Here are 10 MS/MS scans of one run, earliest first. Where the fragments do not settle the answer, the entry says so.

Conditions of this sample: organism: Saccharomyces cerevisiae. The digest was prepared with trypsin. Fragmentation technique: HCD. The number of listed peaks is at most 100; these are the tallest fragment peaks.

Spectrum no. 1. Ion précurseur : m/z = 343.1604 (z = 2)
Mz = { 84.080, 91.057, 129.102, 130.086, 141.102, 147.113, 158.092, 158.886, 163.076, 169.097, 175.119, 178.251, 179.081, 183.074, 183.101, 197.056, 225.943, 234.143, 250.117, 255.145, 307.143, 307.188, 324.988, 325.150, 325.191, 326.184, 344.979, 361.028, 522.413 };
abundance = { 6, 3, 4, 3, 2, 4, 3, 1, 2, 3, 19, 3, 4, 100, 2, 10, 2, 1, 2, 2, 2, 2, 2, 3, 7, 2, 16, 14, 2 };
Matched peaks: none
Hits: no peptide assigned

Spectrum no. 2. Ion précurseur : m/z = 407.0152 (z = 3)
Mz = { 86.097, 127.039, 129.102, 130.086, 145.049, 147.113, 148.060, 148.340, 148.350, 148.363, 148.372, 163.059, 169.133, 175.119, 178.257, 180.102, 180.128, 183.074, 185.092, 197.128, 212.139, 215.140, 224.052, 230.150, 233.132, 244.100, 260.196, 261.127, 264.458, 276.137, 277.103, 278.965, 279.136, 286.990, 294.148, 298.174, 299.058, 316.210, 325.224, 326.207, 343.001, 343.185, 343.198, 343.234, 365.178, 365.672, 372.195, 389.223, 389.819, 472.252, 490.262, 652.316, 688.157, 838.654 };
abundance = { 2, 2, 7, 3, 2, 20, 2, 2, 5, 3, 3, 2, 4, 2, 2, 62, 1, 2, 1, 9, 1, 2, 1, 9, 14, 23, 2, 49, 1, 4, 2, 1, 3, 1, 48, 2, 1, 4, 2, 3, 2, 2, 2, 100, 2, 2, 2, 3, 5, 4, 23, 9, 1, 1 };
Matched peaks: none
Hits: no confident match

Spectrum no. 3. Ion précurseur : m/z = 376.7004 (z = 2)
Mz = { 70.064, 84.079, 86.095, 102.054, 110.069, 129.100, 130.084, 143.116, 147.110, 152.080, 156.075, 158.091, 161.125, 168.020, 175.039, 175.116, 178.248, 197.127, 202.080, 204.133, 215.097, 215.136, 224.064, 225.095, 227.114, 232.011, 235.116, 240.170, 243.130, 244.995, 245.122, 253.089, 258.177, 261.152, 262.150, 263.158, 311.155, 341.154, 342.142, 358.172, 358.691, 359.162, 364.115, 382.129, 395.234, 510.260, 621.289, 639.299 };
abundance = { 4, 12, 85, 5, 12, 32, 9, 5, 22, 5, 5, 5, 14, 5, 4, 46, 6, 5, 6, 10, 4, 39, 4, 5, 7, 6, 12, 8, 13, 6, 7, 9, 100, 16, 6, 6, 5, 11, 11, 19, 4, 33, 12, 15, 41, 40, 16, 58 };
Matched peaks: imm(P) = 70.064 | imm(L/I) = 86.095 | imm(E) = 102.054 | imm(H) = 110.069 | y1 = 156.075 | a2 = 215.136 | y2 = 227.114 | b2 = 243.130 | y6-18^2 = 311.155 | y5 = 510.260 | y6-18 = 621.289 | y6 = 639.299
Hits:
* LESPVAH (0.30)

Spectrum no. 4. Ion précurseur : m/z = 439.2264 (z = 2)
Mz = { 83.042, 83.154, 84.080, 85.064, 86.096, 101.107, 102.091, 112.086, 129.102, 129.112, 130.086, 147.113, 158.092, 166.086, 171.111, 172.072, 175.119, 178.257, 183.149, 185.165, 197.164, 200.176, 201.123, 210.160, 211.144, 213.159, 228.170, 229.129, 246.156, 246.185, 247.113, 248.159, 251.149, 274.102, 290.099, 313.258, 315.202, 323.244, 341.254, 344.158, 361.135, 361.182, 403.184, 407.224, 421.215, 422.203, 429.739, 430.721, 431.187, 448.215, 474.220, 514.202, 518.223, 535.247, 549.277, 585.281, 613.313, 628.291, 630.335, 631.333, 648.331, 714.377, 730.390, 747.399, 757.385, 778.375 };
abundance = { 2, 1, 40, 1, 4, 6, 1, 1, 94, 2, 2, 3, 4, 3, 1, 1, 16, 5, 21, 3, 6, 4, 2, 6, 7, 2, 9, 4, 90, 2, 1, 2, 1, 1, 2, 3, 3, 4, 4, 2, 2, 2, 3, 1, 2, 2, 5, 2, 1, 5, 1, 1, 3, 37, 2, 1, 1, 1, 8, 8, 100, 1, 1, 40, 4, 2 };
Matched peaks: none
Hits: unknown

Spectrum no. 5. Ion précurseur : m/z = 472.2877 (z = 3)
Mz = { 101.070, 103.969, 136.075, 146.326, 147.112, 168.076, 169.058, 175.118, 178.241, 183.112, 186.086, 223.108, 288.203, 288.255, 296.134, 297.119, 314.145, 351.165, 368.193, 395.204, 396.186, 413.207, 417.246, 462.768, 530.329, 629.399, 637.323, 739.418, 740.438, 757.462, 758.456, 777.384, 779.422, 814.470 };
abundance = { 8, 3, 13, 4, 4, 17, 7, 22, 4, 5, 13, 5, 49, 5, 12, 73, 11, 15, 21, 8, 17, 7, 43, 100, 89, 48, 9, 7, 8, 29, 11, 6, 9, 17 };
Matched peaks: none
Hits: unassigned

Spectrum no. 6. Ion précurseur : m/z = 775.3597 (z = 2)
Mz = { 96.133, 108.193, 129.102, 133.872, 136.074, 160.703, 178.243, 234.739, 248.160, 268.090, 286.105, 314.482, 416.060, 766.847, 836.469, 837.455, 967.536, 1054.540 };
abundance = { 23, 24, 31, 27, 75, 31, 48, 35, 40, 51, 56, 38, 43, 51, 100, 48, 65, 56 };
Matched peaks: none
Hits: no confident match

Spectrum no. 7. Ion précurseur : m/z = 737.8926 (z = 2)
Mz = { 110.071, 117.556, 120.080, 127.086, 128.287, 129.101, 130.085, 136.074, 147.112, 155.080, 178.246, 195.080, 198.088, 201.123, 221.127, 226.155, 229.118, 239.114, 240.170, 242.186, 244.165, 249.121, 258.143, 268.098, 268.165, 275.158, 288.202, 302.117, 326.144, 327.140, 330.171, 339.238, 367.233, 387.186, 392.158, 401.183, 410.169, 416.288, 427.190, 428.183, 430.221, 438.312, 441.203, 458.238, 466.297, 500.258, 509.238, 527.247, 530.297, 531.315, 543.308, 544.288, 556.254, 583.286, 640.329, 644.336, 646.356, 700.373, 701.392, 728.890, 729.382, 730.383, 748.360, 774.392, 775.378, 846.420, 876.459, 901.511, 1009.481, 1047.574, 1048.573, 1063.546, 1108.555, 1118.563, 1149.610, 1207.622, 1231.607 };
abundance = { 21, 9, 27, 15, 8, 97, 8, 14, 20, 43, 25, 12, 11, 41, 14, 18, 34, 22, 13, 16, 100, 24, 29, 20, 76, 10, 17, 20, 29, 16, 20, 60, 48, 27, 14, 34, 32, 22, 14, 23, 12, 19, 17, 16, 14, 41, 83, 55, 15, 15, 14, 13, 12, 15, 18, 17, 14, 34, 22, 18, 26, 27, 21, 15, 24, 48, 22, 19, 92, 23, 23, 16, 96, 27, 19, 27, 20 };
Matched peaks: none
Hits: no peptide assigned

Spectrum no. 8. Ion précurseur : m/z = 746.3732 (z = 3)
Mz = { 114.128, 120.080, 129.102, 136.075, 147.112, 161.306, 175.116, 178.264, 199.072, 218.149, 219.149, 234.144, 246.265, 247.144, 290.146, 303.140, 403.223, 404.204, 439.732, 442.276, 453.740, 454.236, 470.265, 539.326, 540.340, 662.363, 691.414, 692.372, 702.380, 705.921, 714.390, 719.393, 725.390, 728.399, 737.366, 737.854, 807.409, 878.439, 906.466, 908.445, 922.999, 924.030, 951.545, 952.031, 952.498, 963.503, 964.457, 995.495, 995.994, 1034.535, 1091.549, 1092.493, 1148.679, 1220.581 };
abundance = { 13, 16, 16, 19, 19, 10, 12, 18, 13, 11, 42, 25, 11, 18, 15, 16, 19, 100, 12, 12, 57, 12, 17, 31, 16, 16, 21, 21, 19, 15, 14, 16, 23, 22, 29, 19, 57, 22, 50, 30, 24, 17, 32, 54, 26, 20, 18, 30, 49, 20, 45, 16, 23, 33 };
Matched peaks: none
Hits: none found

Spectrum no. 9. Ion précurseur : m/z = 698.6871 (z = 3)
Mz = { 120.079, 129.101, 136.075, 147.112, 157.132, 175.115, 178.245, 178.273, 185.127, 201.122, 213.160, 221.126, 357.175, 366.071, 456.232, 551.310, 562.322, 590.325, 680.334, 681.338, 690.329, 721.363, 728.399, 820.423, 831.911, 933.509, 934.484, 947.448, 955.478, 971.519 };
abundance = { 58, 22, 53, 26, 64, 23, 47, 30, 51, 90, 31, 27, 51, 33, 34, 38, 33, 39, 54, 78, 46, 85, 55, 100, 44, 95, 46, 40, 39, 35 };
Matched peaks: none
Hits: not identified

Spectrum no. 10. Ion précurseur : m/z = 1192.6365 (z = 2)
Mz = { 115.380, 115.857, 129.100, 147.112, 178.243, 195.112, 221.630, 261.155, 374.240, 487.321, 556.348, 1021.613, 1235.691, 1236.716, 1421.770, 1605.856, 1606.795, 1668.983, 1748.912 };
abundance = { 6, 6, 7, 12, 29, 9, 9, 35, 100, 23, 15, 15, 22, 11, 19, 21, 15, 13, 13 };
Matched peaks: none
Hits: no peptide assigned